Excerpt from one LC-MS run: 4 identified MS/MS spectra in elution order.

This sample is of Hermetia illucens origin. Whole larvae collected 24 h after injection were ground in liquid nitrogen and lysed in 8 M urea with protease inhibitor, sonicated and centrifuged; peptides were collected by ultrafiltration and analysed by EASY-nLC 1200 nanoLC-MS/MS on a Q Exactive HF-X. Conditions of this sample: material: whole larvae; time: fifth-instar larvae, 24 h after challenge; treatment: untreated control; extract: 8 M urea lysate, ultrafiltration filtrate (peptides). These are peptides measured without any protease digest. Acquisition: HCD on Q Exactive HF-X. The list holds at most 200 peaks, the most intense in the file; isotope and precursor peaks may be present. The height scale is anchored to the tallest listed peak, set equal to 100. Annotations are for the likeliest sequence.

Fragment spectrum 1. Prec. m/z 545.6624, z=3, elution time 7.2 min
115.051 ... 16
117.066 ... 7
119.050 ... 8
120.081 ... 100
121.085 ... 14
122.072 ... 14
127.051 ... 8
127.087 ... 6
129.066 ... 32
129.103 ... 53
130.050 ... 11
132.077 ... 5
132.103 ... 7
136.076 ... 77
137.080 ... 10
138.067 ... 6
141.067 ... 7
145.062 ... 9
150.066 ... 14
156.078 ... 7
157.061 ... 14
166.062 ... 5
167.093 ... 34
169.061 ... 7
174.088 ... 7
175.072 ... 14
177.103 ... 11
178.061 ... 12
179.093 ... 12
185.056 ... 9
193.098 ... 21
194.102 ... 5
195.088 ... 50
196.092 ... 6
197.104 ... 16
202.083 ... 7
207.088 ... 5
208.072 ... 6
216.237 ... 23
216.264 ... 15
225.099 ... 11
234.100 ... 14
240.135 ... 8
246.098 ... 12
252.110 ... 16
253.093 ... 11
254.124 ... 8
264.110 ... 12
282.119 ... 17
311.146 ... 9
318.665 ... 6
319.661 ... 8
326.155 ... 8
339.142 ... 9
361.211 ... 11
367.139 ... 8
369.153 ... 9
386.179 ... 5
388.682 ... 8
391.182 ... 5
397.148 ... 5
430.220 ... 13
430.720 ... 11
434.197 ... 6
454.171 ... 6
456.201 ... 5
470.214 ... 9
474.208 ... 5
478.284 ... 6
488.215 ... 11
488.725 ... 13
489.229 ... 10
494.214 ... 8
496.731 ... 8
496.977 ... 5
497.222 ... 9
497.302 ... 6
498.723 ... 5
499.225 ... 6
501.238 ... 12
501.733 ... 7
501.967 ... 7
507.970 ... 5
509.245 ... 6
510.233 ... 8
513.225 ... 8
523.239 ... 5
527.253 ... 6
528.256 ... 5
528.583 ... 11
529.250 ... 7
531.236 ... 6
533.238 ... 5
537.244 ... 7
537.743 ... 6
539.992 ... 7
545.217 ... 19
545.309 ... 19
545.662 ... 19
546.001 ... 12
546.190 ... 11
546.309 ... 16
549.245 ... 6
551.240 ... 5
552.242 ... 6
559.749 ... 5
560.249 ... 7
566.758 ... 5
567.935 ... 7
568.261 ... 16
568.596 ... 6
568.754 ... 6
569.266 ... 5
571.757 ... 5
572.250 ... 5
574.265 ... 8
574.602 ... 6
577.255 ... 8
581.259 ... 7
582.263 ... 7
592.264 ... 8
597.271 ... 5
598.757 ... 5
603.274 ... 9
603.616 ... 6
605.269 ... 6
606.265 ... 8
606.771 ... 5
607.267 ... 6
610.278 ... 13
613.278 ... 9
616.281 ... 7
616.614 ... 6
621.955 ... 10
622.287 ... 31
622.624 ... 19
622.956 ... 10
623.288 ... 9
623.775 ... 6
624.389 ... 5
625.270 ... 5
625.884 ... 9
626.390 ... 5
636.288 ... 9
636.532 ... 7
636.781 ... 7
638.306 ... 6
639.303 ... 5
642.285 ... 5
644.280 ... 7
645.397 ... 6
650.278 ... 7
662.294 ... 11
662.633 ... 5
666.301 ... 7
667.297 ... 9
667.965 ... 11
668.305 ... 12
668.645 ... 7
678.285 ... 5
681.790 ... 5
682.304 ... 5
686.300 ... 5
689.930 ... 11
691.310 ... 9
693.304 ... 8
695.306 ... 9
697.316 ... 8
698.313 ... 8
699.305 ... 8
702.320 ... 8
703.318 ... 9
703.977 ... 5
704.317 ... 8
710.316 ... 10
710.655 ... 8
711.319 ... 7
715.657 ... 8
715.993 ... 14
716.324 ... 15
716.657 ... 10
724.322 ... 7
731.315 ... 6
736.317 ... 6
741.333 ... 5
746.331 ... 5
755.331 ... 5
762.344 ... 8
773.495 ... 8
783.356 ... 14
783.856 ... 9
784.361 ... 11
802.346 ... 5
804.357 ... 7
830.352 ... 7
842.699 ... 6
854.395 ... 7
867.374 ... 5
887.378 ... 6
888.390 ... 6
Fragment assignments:
b2 129.066
prec^3+ 545.662
prec^3+ 13C 546.001
y13^2+ 689.930
y12^2+ 625.884
y7 773.495
y1 132.103
prec-NH3^3+ 539.992
y6 645.397
b7^2+ 318.665
y12^2+ 13C 626.390
Best candidate: GAQKGHGLLKKKADAL, highly likely, 90%
Elemental formula: C72H127N23O20; Intensity explained: 6%; Bond coverage: 7 of 15; Protein's organism: Hermetia illucens

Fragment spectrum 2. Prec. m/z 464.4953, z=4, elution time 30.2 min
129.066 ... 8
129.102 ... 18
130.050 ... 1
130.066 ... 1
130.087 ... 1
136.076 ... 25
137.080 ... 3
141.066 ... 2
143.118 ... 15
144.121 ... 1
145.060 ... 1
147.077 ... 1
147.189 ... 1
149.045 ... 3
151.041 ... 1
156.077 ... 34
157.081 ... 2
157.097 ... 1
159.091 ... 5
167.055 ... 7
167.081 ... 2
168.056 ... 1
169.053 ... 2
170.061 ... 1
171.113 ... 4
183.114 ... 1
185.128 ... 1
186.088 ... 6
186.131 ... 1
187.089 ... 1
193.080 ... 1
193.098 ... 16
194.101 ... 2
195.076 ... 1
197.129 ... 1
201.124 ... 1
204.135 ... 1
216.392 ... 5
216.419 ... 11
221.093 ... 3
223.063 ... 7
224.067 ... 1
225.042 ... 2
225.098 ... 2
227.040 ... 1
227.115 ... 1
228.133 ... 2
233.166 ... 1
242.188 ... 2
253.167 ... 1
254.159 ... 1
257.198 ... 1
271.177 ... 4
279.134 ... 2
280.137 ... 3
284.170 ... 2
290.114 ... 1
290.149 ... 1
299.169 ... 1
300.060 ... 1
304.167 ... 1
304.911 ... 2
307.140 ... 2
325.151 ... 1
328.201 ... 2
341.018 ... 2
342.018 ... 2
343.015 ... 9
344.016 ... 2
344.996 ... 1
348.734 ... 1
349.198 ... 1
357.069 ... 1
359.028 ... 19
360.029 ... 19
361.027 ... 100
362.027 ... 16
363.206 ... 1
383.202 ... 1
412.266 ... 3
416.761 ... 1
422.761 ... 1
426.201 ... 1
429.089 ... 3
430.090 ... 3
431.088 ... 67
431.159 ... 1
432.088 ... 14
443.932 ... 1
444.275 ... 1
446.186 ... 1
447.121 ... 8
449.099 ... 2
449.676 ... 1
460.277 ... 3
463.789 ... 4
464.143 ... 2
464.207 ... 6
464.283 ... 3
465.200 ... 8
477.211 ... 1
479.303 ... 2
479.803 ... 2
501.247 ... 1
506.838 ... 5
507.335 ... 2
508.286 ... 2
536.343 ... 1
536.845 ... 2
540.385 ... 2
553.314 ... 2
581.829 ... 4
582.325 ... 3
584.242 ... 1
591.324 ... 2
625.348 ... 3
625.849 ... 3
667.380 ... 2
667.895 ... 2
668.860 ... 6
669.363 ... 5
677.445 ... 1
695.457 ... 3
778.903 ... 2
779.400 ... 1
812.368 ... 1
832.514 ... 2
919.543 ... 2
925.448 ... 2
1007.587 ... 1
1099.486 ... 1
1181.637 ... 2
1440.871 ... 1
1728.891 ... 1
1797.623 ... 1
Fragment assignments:
y1 156.077
imm(Y) 136.076
b2 129.066
b3 186.088
y12^2+ 668.860
y12^2+ 13C 669.363
imm(W) 159.091
y10^2+ 581.829
a4 271.177
y11^2+ 625.348
y10^2+ 13C 582.325
y6 695.457
y11^2+ 13C 625.849
y8^2+ 460.277
imm(Y) 13C 137.080
y3 412.266
y2 284.170
y7 832.514
y8 919.543
y14^2+ 778.903
GLG internal 228.133
y9^2+ 553.314
y1 13C 157.081
y14^2+ 13C 779.400
b6-H2O 501.247
y7^2+ 416.761
b4 299.169
b3 13C 187.089
Best candidate: GAGLGYSSGWSHGLIKKH, almost certain, 99%
Elemental formula: C84H127N25O23; Intensity explained: 22%; Bond coverage: 13 of 17; Protein's organism: Hermetia illucens

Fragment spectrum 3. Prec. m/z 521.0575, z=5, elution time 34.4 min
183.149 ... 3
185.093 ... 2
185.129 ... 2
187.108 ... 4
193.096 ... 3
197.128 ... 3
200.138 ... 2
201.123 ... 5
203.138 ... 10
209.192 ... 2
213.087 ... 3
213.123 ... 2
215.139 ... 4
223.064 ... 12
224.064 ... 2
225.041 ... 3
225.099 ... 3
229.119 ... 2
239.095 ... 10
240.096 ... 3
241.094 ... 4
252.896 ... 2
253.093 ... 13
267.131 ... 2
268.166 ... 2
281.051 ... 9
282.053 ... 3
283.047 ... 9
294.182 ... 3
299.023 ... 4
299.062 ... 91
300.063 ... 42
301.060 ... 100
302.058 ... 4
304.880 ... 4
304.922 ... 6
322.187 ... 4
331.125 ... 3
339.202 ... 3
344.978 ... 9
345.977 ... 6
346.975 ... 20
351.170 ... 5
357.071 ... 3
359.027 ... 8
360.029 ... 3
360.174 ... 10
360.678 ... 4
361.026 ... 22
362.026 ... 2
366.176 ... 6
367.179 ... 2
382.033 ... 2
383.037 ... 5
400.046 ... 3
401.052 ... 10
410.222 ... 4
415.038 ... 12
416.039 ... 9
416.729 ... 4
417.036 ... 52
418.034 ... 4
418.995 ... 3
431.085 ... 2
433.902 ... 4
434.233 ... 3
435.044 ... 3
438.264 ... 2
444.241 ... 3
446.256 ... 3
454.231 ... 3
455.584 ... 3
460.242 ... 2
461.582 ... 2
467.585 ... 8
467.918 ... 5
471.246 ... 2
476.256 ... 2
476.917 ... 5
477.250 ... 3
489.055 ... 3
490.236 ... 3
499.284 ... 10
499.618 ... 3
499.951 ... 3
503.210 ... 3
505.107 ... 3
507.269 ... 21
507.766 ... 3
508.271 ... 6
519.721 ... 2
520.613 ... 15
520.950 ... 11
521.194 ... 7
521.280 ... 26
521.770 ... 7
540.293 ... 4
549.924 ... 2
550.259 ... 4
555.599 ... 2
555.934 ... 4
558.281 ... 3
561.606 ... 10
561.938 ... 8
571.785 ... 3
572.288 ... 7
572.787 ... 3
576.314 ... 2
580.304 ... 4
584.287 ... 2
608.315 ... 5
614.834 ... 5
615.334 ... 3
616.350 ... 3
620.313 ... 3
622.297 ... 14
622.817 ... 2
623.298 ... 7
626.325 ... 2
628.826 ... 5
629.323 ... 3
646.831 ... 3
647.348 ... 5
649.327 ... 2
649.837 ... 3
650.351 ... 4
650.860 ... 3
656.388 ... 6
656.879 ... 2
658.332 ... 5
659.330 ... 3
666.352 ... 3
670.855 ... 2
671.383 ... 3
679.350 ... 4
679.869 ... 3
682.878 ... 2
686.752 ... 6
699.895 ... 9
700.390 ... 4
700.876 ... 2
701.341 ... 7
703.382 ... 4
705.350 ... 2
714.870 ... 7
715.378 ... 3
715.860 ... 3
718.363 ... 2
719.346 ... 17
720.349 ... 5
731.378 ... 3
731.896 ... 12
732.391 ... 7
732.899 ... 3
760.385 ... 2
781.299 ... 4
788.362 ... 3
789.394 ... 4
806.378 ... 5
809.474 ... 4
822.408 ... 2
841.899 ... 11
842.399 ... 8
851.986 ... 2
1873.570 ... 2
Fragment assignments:
y4 507.269
y6 719.346
y5 622.297
b2 253.093
b15^2+ 841.899
b15^3+ 561.606
y6^2+ 360.174
b15^3+ 13C 561.938
b15^2+ 13C 842.399
y5 13C 623.298
y6-H2O 701.341
b3 366.176
y4 13C 508.271
y7 806.378
y6-H2O^2+ 351.170
b5 608.315
y6 13C 720.349
y2 322.187
y14^2+ 789.394
y6^2+ 13C 360.678
y7-H2O 788.362
b11^2+ 620.313
a2 225.099
y4-NH3 490.236
b13-H2O^2+ 718.363
b3 13C 367.179
y8^2+ 460.242
Best candidate: DHINKDAETKSLTNDISPDGQFR, almost certain, 99%
Elemental formula: C109H173N33O41; Intensity explained: 17%; Bond coverage: 11 of 22; Protein's organism: Hermetia illucens

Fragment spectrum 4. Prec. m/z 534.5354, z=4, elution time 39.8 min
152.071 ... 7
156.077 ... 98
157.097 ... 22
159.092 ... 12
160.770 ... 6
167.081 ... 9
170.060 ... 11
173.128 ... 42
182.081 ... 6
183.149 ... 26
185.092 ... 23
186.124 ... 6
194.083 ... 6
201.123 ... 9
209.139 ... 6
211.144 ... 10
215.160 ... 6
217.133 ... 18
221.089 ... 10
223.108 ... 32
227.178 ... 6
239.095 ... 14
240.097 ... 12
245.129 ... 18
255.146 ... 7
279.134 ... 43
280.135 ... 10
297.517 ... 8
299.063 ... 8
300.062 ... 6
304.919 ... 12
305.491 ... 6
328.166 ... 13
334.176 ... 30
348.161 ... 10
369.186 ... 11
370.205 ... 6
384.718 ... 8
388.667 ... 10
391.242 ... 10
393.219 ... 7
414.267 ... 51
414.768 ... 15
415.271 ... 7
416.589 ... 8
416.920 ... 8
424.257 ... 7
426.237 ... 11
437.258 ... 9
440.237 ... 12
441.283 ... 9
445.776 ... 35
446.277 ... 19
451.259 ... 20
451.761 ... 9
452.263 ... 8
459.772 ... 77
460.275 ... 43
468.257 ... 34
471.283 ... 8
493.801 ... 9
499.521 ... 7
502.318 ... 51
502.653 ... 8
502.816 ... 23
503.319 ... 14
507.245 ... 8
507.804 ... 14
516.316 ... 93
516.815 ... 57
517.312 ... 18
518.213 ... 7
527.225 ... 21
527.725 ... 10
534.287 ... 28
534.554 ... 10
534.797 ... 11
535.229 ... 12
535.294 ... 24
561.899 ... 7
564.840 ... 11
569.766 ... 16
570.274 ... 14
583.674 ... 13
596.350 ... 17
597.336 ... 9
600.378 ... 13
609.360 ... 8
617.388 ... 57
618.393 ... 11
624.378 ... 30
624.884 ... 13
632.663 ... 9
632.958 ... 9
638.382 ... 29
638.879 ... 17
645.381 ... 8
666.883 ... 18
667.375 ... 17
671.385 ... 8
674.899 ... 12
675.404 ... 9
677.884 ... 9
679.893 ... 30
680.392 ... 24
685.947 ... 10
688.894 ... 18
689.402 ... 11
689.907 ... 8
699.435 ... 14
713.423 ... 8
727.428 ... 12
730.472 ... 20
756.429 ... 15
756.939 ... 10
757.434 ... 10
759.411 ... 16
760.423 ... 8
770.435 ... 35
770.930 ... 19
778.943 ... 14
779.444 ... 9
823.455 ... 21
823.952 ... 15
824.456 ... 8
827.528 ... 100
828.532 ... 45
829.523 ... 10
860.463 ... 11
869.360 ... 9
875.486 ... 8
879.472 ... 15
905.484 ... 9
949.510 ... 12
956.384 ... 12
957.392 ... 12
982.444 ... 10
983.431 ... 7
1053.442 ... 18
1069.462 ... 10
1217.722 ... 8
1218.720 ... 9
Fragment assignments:
y6 827.528
y4 617.388
y6^2+ 414.267
y6 13C 828.532
y14^2+ 823.455
y5 730.472
y14^2+ 13C 823.952
y6^2+ 13C 414.768
imm(W) 159.092
y4 13C 618.393
y16^3+ 632.663
y10 13C 1218.720
y11^2+ 677.884
y10 1217.722
y10^2+ 609.360
y12^2+ 713.423
y14^2+ 13C2 824.456
y6^2+ 13C2 415.271
Best candidate: AAPSYGYAHGYGIPIWRKK, highly likely, 90%
Elemental formula: C102H147N27O24; Intensity explained: 17%; Bond coverage: 8 of 18; Protein's organism: Hermetia illucens
Looks chimeric with: RQLRLNHLPFTYKVNVH, charge 4, m/z 534.56; its peaks: y1 156.077, y2 255.146, y3 369.186, y4 468.257, y5 596.350, y6 759.411, y7 860.463